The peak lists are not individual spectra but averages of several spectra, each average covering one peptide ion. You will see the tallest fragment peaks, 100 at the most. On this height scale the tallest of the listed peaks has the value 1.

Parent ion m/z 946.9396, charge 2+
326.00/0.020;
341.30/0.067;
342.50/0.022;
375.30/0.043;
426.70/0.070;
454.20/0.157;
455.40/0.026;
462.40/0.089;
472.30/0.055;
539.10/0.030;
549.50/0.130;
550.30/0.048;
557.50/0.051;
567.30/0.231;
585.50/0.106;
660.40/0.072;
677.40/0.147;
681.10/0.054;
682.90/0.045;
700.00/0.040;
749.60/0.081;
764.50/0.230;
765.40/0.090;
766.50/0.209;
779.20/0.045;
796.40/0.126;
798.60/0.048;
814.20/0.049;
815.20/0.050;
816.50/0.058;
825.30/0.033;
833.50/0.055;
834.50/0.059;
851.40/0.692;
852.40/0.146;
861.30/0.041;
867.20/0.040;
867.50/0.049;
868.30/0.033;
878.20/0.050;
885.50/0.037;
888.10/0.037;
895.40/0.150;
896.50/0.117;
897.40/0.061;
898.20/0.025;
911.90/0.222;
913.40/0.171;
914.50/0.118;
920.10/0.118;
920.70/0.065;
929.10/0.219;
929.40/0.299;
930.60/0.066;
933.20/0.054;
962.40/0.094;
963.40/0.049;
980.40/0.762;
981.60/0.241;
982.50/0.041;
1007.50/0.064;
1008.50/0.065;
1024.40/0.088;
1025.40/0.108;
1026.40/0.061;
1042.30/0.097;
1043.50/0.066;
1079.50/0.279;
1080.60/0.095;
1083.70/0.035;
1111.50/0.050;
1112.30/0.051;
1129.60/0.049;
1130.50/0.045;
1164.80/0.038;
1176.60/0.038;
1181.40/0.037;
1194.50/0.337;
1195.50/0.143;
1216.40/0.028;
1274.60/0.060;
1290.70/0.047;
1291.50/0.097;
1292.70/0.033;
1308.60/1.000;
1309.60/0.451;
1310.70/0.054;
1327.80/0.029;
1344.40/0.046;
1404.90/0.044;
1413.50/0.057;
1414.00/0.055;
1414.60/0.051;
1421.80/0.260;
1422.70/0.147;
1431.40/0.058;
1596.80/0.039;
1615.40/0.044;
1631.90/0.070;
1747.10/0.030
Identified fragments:
ion	m/z
y12	1308.60
y9	980.40
y8	851.40
y12 isotope	1309.60
y11	1194.50
y10	1079.50
y13	1421.80
y9 isotope	981.60
b5-H2O	567.30
y7	764.50
b8	913.40
b4-H2O	454.20
b8-H2O	895.40
y13 isotope	1422.70
y6	677.40
y8 isotope	852.40
y11 isotope	1195.50
b7-H2O	796.40
b8 isotope	914.50
b9-NH3	1025.40
y12-NH3	1291.50
y10 isotope	1080.60
y9-H2O	962.40
y7 isotope	765.40
y4	462.40
b9-H2O	1024.40
y6-NH3	660.40
b9-NH3 isotope	1026.40
b4	472.30
b10-H2O	1111.50
b10	1129.60
y3	375.30
y11-H2O	1176.60
y12-NH3 isotope	1292.70
b11	1216.40
b4-H2O isotope	455.40
Assignment: ENDLINDVESSQSSLDK (prob. 0.99)
Chemical formula: C76H125N21O35
Monoisotopic mass: 1891.8647 Da
Explained intensity: 62%
Backbone bonds with an ion: 10 of 16
Protein: Structural maintenance of chromosomes protein 4 (cut3, P41004)

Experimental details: Sample source (organism): Schizosaccharomyces pombe. Ions fragmented via CID. Fragment masses are of low resolution, good to about 0.5 m/z.